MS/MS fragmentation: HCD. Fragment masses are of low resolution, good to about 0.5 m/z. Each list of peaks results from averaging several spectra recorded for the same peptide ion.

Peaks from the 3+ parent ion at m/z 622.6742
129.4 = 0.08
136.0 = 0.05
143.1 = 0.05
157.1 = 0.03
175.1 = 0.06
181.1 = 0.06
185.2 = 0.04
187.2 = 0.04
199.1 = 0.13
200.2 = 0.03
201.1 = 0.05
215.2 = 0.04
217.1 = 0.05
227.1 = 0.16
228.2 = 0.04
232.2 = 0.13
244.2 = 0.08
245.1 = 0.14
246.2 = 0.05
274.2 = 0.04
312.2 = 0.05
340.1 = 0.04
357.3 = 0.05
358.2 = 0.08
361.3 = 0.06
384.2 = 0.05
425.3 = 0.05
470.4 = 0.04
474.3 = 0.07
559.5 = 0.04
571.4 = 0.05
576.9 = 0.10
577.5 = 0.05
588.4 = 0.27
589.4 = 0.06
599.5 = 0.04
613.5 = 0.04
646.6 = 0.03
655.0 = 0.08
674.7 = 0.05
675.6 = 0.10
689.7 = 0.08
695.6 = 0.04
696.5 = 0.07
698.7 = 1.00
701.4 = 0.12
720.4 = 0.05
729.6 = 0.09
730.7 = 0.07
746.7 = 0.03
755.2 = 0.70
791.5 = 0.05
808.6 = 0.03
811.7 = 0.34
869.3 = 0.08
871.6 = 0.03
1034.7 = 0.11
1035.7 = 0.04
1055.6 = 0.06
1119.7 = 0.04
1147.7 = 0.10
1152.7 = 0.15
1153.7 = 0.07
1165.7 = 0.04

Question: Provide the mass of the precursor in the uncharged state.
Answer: With 1.00728 as the proton mass, (m/z − 1.00728) × 3 = 1865.001 Da.

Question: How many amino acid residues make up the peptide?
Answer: The peptide has 17 residues.

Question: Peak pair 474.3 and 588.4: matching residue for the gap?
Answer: A difference of 114.1 is observed; it matches asparagine (N), residue mass 114.0.

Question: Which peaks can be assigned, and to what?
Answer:
- y1, 175.1
- y2-NH3, 215.2
- a2, 217.1
- b2-H2O, 227.1
- y2, 232.2
- b2, 245.1
- b3, 358.2
- y3, 361.3
- y4, 474.3
- y11^2+, 576.9
- y5, 588.4
- y5 isotope, 589.4
- y12^2+, 655.0
- b6-H2O, 696.5
- y13^2+, 698.7
- y6, 701.4
- y14^2+, 755.2
- y15^2+, 811.7
- y16^2+, 869.3
- y8, 871.6
- b10-H2O, 1034.7
- b10-H2O isotope, 1035.7
- y10, 1055.6
- b11-H2O, 1147.7
- y11, 1152.7
- y11 isotope, 1153.7
- b11, 1165.7

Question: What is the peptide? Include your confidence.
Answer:
1) EDLISRPPSGLINIEGR, very strong, 99%

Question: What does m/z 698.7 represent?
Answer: You are looking at y13^2+ at m/z 698.7, which corresponds to the last 13 residues (SRPPSGLINIEGR), charge 2+.

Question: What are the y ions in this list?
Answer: y1, y2, y3, y4, y5, y6, y8, y10, y11, y12, y13, y14, y15 and y16.

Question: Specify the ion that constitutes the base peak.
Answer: m/z 698.7 is y13^2+: the last 13 residues (SRPPSGLINIEGR), charge 2+.